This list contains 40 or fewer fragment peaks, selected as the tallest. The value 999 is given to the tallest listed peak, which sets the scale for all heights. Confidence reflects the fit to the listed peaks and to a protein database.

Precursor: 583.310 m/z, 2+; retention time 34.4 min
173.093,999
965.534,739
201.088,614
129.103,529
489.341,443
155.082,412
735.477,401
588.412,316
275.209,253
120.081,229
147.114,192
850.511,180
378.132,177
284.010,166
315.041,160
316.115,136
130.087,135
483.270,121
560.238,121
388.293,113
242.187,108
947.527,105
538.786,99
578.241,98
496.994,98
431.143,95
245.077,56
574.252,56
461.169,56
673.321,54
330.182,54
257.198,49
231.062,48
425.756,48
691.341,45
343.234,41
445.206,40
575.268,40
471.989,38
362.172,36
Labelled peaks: 147.114 y1, 275.209 y2, 388.293 y3, 489.341 y4, 588.412 y5, 735.477 y6, 850.511 y7, 425.756 y7++, 965.534 y8, 483.270 y8++, 201.088 b2, 316.115 b3, 431.143 b4, 129.103 y1-H2O, 130.087 y1-NH3, 257.198 y2-H2O, 947.527 y8-H2O, 538.786 y9-H2O++, 173.093 a2, 231.062 int(N[+0.9840]D), 242.187 int(LK), 245.077 int(EN[+0.9840]), 343.234 int(TLK), 362.172 int(DFV), 378.132 int(N[+0.9840]DF), 120.081 immonium F
Proposed peptide: AEN[+0.9840]DFVTLKK
ID confidence: secure
Mods: deamidation on N3 | Chemical formula: C52H84N12O18 | Calculated mass: 1164.6027 Da | Source protein: Keratin, type II cytoskeletal 2 epidermal (KRT2, P35908) | Position in protein: 278-287 | Organism: Homo sapiens | Observed mass: 1164.605 Da | Order taken from the database: A1-E2

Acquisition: Material from Homo sapiens was analysed. Fragmentation used: HCD.